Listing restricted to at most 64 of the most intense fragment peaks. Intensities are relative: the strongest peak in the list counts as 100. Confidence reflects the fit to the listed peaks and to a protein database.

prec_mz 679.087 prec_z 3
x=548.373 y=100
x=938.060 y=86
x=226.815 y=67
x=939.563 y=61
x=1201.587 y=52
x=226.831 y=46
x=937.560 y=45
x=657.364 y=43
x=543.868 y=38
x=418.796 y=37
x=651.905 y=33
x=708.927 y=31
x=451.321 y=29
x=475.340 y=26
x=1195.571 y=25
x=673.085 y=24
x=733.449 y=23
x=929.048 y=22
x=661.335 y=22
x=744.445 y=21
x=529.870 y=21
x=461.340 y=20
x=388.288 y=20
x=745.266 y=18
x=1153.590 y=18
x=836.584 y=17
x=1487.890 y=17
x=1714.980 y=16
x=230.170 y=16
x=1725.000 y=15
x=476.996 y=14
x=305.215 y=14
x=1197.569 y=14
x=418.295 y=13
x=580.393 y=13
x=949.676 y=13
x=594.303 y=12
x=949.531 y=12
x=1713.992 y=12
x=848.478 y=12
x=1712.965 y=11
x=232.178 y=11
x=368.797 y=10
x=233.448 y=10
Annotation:
| m/z | ion |
|---|---|
| 548.373 | y2+ |
| 543.868 | b4++ |
| 418.796 | b2++ |
| 651.905 | b6++ |
| 708.927 | b7++ |
| 451.321 | y1+ |
| 475.340 | b3++ |
| 673.085 | parent-H2O+++ |
| 733.449 | y4+ |
| 744.445 | b8++ |
| 836.584 | b2+ |
| 1487.890 | b8+ |
| 305.215 | cleaved tag |
| 949.676 | b3+ |
| 949.531 | y6+ |
| 848.478 | y5+ |
Best match: [TMTpro]-K[TMTpro]VIHTDNAPK[TMTpro]
Estimated probability: 99%
Modifications: a TMTpro tag on the N-terminus, a TMTpro tag on K1 and a TMTpro tag on K10 | Molecular formula: C73[13C]21H158N18[15N]6O24 | Calculated monoisotopic mass: 2034.2407 Da | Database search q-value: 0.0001 | Protein's organism: Bdellovibrio bacteriovorus | Stretches of unproven order: K1-V2

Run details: Taxon: Bdellovibrio bacteriovorus HD100. Recorded for this sample: strain: HD100 and K-12 MG1655; material: cell pellet; genotype: wild type; medium: Ca/HEPES buffer. For digestion, trypsin was used. Recorded on Orbitrap Fusion Lumos.